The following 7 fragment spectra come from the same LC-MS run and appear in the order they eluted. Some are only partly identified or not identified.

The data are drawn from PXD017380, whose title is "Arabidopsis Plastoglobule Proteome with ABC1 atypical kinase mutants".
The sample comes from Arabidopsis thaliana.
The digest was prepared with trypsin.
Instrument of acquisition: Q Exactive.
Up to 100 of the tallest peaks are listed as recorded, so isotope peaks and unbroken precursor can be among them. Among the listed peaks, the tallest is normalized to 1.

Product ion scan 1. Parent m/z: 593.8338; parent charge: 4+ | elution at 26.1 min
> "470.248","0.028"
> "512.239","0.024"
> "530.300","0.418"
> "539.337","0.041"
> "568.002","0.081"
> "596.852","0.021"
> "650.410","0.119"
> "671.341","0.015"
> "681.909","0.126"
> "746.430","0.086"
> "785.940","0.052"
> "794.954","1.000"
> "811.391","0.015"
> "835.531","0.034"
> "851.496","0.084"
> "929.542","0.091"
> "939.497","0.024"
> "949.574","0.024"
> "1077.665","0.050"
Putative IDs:
1) EGQSIGVIPEGIDKNGKPHKLR (very likely)
Elemental formula: C103H174N32O32
Monoisotopic mass: 2371.2972 Da
Precursor neutral mass: 2371.306 Da
Ion assignments: internal-PEGID = 512.239 | y14+++ = 530.300 | y9++ = 539.337 | y15+++ = 568.002 | y10++ = 596.852 | y5+ = 650.410 | b7+ = 671.341 | y12++ = 681.909 | y13++ = 746.430 | y14-H2O++ = 785.940 | y14++ = 794.954 | y7+ = 835.531 | y15++ = 851.496 | y17++ = 929.542 | y8+ = 949.574 | y9+ = 1077.665

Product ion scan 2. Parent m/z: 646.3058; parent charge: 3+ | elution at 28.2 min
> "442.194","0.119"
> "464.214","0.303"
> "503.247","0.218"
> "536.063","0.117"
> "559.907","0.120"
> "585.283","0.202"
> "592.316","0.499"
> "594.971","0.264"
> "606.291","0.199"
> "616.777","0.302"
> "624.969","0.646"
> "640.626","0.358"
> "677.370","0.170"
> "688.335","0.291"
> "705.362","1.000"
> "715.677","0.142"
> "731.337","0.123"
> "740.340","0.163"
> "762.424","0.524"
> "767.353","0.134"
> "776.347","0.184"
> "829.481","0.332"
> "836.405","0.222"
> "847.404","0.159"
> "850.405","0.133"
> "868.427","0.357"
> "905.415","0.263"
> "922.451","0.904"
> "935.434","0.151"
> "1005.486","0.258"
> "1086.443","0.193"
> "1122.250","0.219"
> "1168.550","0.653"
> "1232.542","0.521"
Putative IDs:
1) KDNTFVYM[Oxidation]C[Carbamidomethyl]GLKGMEK (near certain)
Elemental formula: C83H133N21O26S3
Monoisotopic mass: 1935.8893 Da
Precursor neutral mass: 1935.896 Da
Ion assignments: b4-NH3+ = 442.194 | y4+ = 464.214 | y5+ = 592.316 | b5+ = 606.291 | y10++ = 616.777 | p-NH3+++ = 640.626 | a6+ = 677.370 | b6-NH3+ = 688.335 | b6+ = 705.362 | y12-NH3++ = 731.337 | y7+ = 762.424 | y14++ = 847.404 | b7-H2O+ = 850.405 | b7+ = 868.427 | y8-NH3+ = 905.415 | y8+ = 922.451 | y9-CH4SO+ = 1005.486 | y10-CH4SO+ = 1168.550 | y10+ = 1232.542

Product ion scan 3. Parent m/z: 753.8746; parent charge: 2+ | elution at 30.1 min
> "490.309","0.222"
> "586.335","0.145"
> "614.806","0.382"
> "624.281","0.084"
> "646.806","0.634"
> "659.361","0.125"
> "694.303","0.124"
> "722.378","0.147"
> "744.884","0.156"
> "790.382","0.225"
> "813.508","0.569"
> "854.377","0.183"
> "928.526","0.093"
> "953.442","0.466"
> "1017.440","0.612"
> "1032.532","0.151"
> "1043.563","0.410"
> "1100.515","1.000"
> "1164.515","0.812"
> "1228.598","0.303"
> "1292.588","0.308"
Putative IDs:
1) TIKFYTEC[Carbamidomethyl]LGM[Oxidation]K (very likely)
Elemental formula: C67H107N15O20S2
Monoisotopic mass: 1505.7258 Da
Precursor neutral mass: 1505.735 Da
Ion assignments: b4+ = 490.309 | y10-CH4SO++ = 614.806 | y5+ = 624.281 | y10++ = 646.806 | y7-CH4SO+ = 790.382 | y7+ = 854.377 | y8-CH4SO+ = 953.442 | y8+ = 1017.440 | y9-CH4SO+ = 1100.515 | y9+ = 1164.515 | y10+ = 1292.588

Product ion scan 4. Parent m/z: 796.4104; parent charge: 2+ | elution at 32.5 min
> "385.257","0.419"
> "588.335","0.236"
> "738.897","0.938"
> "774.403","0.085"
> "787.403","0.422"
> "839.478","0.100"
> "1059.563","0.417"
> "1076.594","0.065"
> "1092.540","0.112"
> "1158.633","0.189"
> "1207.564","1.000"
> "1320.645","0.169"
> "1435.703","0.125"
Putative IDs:
1) DTAEVGYSLRDLPR (very likely)
Elemental formula: C68H110N20O24
Monoisotopic mass: 1590.8002 Da
Precursor neutral mass: 1590.806 Da
Ion assignments: y3+ = 385.257 | y10++ = 588.335 | y13++ = 738.897 | p-H2O++ = 787.403 | y7-NH3+ = 839.478 | y9-NH3+ = 1059.563 | y9+ = 1076.594 | b10+ = 1092.540 | y10-NH3+ = 1158.633 | b11+ = 1207.564 | b12+ = 1320.645

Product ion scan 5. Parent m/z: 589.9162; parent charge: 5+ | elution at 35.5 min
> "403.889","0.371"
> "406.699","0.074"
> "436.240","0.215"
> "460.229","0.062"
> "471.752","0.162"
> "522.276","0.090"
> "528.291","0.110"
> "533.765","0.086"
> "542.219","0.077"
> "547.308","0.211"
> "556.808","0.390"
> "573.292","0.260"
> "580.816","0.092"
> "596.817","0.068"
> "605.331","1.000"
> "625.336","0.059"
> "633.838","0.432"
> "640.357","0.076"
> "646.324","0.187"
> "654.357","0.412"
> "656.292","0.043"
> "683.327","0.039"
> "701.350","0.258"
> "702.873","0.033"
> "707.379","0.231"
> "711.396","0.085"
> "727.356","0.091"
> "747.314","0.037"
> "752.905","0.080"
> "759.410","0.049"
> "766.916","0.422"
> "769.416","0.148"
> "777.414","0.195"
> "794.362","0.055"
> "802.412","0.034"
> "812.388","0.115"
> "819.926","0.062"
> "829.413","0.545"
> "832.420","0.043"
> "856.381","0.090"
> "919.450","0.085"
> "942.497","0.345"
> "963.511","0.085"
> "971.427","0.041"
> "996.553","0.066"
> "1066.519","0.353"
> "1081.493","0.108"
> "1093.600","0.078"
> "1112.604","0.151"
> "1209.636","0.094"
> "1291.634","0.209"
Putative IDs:
1) IKPISGGIPHC[Carbamidomethyl]FPQFGPGLIQQHGFGR (near certain)
Elemental formula: C136H205N39O33S
Monoisotopic mass: 2944.5283 Da
Precursor neutral mass: 2944.545 Da
Ion assignments: y11+++ = 403.889 | y7-NH3++ = 406.699 | y4+ = 436.240 | y8++ = 471.752 | y9++ = 528.291 | internal-PHC[Carbamidomethyl]F = 542.219 | y10++ = 556.808 | y5+ = 573.292 | b11++ = 580.816 | y11-NH3++ = 596.817 | y11++ = 605.331 | y12-NH3++ = 625.336 | y12++ = 633.838 | b12++ = 654.357 | y6+ = 701.350 | b13++ = 702.873 | y13++ = 707.379 | y19+++ = 727.356 | b14++ = 766.916 | y7-NH3+ = 812.388 | y15++ = 819.926 | y7+ = 829.413 | y8+ = 942.497 | y10+ = 1112.604 | y11+ = 1209.636

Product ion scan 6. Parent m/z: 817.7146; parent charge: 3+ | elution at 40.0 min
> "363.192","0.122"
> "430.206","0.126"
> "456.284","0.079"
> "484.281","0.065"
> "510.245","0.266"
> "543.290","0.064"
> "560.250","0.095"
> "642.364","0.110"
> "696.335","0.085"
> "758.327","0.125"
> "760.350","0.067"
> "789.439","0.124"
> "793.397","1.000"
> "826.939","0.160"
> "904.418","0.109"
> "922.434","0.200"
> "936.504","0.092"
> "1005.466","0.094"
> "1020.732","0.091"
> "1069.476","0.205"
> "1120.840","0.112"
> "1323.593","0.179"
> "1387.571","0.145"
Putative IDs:
1) WKDLVFFQNGM[Oxidation]M[Oxidation]EPWFESK (near certain)
Elemental formula: C115H159N25O31S2
Monoisotopic mass: 2450.1075 Da
Precursor neutral mass: 2450.122 Da
Ion assignments: y3+ = 363.192 | b3+ = 430.206 | internal-KDLV = 456.284 | b4+ = 543.290 | internal-EPWF = 560.250 | b5+ = 642.364 | y5+ = 696.335 | y12++ = 758.327 | b6+ = 789.439 | y6+ = 793.397 | y7-H2O+ = 904.418 | y7+ = 922.434 | b7+ = 936.504 | y8+ = 1069.476 | y11+ = 1387.571

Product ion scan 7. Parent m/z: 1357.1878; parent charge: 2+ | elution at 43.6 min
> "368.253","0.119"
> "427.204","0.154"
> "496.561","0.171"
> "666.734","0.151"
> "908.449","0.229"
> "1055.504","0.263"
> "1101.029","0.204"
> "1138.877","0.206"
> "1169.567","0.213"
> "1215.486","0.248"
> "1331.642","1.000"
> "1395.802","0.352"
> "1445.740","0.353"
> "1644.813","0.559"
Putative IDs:
1) LVLTSPQNSEAEIYLFGGC[Carbamidomethyl]ITSWK (toss-up)
Precursor neutral mass: 2712.361 Da
Ion assignments: y9+ = 1055.504 | y11+ = 1331.642 | y14+ = 1644.813